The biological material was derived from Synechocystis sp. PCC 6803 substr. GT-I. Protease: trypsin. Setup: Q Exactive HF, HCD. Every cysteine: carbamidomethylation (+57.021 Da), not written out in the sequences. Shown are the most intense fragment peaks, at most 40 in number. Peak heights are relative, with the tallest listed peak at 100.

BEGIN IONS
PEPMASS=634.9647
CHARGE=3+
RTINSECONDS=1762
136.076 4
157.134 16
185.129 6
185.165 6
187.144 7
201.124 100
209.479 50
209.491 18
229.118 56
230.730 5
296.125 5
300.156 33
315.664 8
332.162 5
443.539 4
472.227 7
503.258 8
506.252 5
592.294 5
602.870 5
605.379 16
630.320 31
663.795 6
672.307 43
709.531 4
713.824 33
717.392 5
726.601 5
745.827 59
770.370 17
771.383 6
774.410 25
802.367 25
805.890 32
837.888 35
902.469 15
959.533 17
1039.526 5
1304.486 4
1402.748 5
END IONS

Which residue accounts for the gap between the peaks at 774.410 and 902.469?
Difference 128.059, in line with glutamine (Q) (residue mass 128.059).

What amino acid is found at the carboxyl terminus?
Arginine, i.e. R.

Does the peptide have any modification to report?
Yes. Mods: oxidation on M5.

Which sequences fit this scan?
DLAIM[+15.9949]CGSHQGTIEQAR (confidence 99%)

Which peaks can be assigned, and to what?
157.134 -> internal-LA-CO; 185.129 -> internal-LA; 201.124 -> a2; 229.118 -> b2; 300.156 -> b3; 332.162 -> internal-AIM[+15.9949]; 503.258 -> y4; 592.294 -> y11++; 663.795 -> y12-NH3++; 672.307 -> y12++; 713.824 -> y13-CH4SO++; 717.392 -> y6; 745.827 -> y13++; 770.370 -> y14-CH4SO++; 774.410 -> y7; 802.367 -> y14++; 805.890 -> y15-CH4SO++; 837.888 -> y15++; 902.469 -> y8; 1039.526 -> y9